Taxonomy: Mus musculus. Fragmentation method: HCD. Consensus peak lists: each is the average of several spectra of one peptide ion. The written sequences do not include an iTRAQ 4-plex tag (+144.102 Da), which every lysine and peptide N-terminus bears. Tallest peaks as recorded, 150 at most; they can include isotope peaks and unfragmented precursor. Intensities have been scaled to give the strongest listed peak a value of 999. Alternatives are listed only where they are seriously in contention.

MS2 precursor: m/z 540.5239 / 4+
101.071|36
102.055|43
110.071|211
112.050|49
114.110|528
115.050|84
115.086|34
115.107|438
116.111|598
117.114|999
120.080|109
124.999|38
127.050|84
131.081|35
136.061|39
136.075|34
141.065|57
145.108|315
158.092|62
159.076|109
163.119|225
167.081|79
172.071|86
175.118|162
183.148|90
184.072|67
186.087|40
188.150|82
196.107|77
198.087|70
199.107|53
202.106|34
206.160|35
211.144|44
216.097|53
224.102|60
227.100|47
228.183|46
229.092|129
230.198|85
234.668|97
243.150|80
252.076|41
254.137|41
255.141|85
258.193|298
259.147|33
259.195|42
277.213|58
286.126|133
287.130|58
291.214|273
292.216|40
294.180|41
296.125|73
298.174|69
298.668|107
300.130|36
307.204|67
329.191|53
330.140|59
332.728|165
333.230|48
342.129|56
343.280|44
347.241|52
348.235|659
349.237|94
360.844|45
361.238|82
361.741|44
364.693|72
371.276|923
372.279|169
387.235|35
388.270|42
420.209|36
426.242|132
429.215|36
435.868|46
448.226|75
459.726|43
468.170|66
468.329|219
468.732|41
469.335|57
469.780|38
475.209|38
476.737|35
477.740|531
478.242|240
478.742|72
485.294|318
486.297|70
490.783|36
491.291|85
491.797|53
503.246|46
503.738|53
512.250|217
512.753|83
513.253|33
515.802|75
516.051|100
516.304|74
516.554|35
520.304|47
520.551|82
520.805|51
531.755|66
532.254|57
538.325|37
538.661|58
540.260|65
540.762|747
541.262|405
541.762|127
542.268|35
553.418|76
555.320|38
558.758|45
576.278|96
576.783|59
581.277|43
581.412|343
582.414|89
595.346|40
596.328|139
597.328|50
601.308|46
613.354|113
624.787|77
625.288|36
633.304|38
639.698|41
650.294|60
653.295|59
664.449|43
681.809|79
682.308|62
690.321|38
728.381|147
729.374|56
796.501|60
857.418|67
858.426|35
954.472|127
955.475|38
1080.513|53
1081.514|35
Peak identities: 291.214 (y1), 348.235 (y2), 485.294 (y3), 243.150 (y3 2+), 613.354 (y4), 728.381 (y5), 364.693 (y5 2+), 857.418 (y6), 429.215 (y6 2+), 954.472 (y7), 477.740 (y7 2+), 258.193 (b1), 371.276 (b2), 468.329 (b3), 581.412 (b4), 796.501 (b7), 595.346 (y4-H2O), 596.328 (y4-NH3), 298.668 (y4-NH3 2+), 420.209 (y6-H2O 2+), 468.732 (y7-H2O 2+), 512.250 (y8-H3PO4 2+), 1080.513 (y9-H3PO4), 576.278 (y10-H3PO4 2+), 633.304 (y11-H3PO4 2+), 690.321 (y13-H3PO4 2+), 664.449 (b5-H2O), 230.198 (a1), 343.280 (a2), 553.418 (a4), 115.050 (internal GG), 131.081 (internal TG-CO), 141.065 (internal TG-H2O), 158.092 (internal NA-CO), 159.076 (internal TG), 172.071 (internal GN), 183.148 (internal IP-CO), 186.087 (internal NA), 198.087 (internal TGG-H2O), 199.107 (internal PE-CO), 211.144 (internal IP), 216.097 (internal TGG), 227.100 (internal PE), 229.092 (internal GGN), 300.130 (internal GGNA), 330.140 (internal TGGN), 342.129 (internal PED), 101.071 (imm Q), 102.055 (imm E), 110.071 (imm H), 145.108 (whole tag), 114.110 (reporter), 115.107 (reporter), 116.111 (reporter), 117.114 (reporter), 259.195 (b1 isotope), 292.216 (y1 isotope), 349.237 (y2 isotope), 372.279 (b2 isotope), 469.335 (b3 isotope), 478.242 (y7 2+ isotope), 478.742 (y7 2+ 2nd isotope), 486.297 (y3 isotope), 512.753 (y8-H3PO4 2+ isotope), 513.253 (y8-H3PO4 2+ 2nd isotope), 576.783 (y10-H3PO4 2+ isotope), 582.414 (b4 isotope), 597.328 (y4-NH3 isotope), 729.374 (y5 isotope), 858.426 (y6 isotope), 955.475 (y7 isotope), 1081.514 (y9-H3PO4 isotope)
Putative peptide: LIPITGGNAGS(+79.97)PEDQHGK
Match confidence: firm
Runners-up: nothing close
Protein: Protein TASOR (Tasor, Q69ZR9)
Location: 911-928
Order taken from the database: T5-G7, N8-S11